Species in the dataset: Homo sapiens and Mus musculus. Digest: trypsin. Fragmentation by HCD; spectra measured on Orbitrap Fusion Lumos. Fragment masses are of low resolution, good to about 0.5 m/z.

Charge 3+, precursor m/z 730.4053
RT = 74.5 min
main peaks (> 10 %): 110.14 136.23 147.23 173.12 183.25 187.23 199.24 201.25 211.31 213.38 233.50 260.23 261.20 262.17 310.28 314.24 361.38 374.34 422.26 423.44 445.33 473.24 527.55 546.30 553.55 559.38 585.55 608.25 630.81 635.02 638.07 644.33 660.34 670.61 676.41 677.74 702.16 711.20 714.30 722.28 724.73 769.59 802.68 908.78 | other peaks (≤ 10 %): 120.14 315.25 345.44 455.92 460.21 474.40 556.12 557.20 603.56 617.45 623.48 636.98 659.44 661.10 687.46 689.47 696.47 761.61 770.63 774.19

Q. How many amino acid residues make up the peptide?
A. Residue count: 19.

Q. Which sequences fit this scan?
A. YPIVLGYDSQHFVPLVTLK - very high

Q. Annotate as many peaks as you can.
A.
- 676.41: y18+++
- 670.61: y6
- 261.20: b2
- 374.34: b3
- 802.68: y14++
- 527.55: y9++
- 361.38: y3
- 769.59: y7
- 147.23: y1
- 908.78: y16++
- 724.73: prec-H2O+++
- 635.02: y11++
- 711.20: b12++
- 260.23: y2
- 110.14: imm(H)
- 774.19: y13++
- 120.14: imm(F)
- 770.63: y7 13C
- 455.92: y12-H2O+++

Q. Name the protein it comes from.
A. Tumor necrosis factor alpha-induced protein 3 (Tnfaip3, Q60769, Mus musculus), residues 246 to 264.